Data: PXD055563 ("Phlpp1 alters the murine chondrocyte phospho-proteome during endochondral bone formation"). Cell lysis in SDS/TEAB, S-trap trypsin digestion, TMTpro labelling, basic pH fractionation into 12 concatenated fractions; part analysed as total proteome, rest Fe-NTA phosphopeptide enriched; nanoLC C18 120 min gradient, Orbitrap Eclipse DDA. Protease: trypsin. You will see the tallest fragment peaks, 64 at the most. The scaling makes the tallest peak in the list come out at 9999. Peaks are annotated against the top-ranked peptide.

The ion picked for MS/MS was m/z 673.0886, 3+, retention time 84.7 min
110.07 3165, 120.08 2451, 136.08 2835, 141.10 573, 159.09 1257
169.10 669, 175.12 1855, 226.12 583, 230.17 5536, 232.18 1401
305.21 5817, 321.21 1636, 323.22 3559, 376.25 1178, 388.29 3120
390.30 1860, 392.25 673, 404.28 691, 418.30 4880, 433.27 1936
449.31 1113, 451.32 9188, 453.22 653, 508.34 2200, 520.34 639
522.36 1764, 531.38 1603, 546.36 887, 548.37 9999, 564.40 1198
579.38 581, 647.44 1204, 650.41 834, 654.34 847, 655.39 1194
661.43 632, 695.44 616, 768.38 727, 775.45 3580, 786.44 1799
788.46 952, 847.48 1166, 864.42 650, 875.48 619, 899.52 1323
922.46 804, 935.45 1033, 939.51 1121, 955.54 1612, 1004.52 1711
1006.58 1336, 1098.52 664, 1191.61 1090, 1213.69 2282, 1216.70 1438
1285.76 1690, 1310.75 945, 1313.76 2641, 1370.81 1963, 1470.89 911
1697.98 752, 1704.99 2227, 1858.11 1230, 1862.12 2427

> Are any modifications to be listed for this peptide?
Yes. What should be reported: a TMTpro tag on the N-terminus, a TMTpro tag on K6 and a TMTpro tag on K9.

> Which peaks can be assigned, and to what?
136.08 = imm(Y) | 305.21 = whole tag | 390.30 = a_1 | 418.30 = b_1 | 451.32 = y_1 | 531.38 = b_2 | 548.37 = y_2 | 647.44 = y_3 | 695.44 = int YK[+304.2071]V | 775.45 = b_4 | 1370.81 = b_6

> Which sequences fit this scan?
[+304.2071]-LLEDYK[+304.2071]VPK[+304.2071]
Match confidence: confident, 99%

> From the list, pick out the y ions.
y1, y2 and y3.

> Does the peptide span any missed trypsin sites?
1, on the C-terminal side of K6.

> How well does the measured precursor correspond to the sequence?
Referenced to the computed m/z of 673.0886, the error is -0.1 ppm.